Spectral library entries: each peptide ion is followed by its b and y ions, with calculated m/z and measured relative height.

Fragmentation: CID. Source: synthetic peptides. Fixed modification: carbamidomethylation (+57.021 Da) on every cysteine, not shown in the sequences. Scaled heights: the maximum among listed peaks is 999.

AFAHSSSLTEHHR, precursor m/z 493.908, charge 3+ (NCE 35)
[175.1190,136] "y1"
[219.1128,250] "b2"
[225.1220,182] "y3^2"
[289.6433,23] "y4^2"
[290.1499,91] "b3"
[312.1779,193] "y2"
[340.1672,170] "y5^2"
[396.7092,125] "y6^2"
[401.1981,23] "b8^2"
[427.2088,136] "b4"
[440.2252,57] "y7^2"
[449.2368,250] "y3"
[451.7220,34] "b9^2"
[483.7412,182] "y8^2"
[514.2408,45] "b5"
[527.2573,590] "y9^2"
[578.2794,182] "y4"
[584.7727,114] "b11^2"
[595.7867,534] "y10^2"
[601.2729,23] "b6"
[631.3052,999] "y11^2"
[653.3022,238] "b12^2"
[679.3270,170] "y5"
[688.3049,45] "b7"
[704.8395,68] "y12^2"
[792.4111,11] "y6"
[801.3890,68] "b8"
[879.4431,34] "y7"
[902.4366,34] "b9"
[966.4752,34] "y8"
[1031.4792,68] "b10"
[1053.5072,45] "y9"
[1168.5382,23] "b11"

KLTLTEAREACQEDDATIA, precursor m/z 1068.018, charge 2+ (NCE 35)
[557.3657,20] "b5"
[605.2777,10] "y6"
[637.3321,20] "b11^2"
[686.4083,40] "b6"
[689.7988,20] "y12^2"
[701.3614,30] "b12^2"
[725.3174,30] "y13^2"
[734.3203,10] "y7"
[757.4454,40] "b7"
[765.8827,50] "b13^2"
[823.3961,190] "b14^2"
[840.3625,20] "y15^2"
[862.3788,20] "y8"
[880.9096,360] "b15^2"
[896.9045,20] "y16^2"
[913.5466,150] "b8"
[916.4282,370] "b16^2"
[947.4283,20] "y17^2"
[966.9520,699] "b17^2"
[1003.9704,140] "y18^2"
[1022.4095,70] "y9"
[1023.4940,999] "b18^2"
[1042.5891,40] "b9"
[1093.4467,10] "y10"
[1113.6262,130] "b10"
[1273.6569,20] "b11"
[1378.5903,30] "y12"
[1401.7155,70] "b12"
[1449.6274,70] "y13"
[1530.7581,60] "b13"
[1578.6700,20] "y14"
[1645.7850,60] "b14"
[1679.7178,30] "y15"
[1760.8120,20] "b15"
[1831.8491,10] "b16"

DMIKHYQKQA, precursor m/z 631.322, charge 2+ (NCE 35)
[218.1135,60] "y2"
[247.0747,120] "b2"
[319.1689,10] "y5^2"
[346.2085,90] "y3"
[360.1588,80] "b3"
[387.6983,30] "y6^2"
[451.7458,80] "y7^2"
[458.7209,30] "b7^2"
[474.2671,60] "y4"
[488.2537,40] "b4"
[508.2878,160] "y8^2"
[522.7684,210] "b8^2"
[573.8080,999] "y9^2"
[586.7977,749] "b9^2"
[637.3304,40] "y5"
[774.3893,360] "y6"
[788.3760,150] "b6"
[902.4843,170] "y7"
[916.4346,220] "b7"
[1015.5684,40] "y8"
[1044.5295,270] "b8"

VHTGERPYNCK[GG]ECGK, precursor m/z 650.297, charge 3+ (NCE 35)
[237.1346,360] "b2"
[338.1823,40] "b3"
[364.1649,40] "y3"
[448.1917,20] "y6^2"
[527.7569,20] "b9^2"
[586.7448,20] "y8^2"
[607.7722,10] "b10^2"
[635.2712,60] "y9^2"
[713.3217,50] "y10^2"
[735.3454,20] "y5"
[777.8430,50] "y11^2"
[793.3624,50] "b12^2"
[806.3538,609] "y12^2"
[856.8776,999] "y13^2"
[873.3777,10] "b13^2"
[901.8885,30] "b14^2"
[925.4070,10] "y14^2"

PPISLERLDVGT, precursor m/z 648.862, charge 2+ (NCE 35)
[308.1969,50] "b3"
[395.2289,40] "b4"
[397.2320,20] "b7^2"
[453.7740,30] "b8^2"
[504.2664,20] "y5"
[508.3130,20] "b5"
[511.2875,999] "b9^2"
[551.8088,20] "y10^2"
[560.8217,280] "b10^2"
[589.3324,130] "b11^2"
[600.3351,230] "y11^2"
[637.3555,40] "b6"
[660.3675,70] "y6"
[789.4101,130] "y7"
[793.4567,30] "b7"
[902.4942,90] "y8"
[906.5407,30] "b8"
[989.5262,410] "y9"
[1021.5677,50] "b9"
[1102.6102,150] "y10"
[1120.6361,30] "b10"
[1177.6576,20] "b11"
[1199.6631,210] "y11"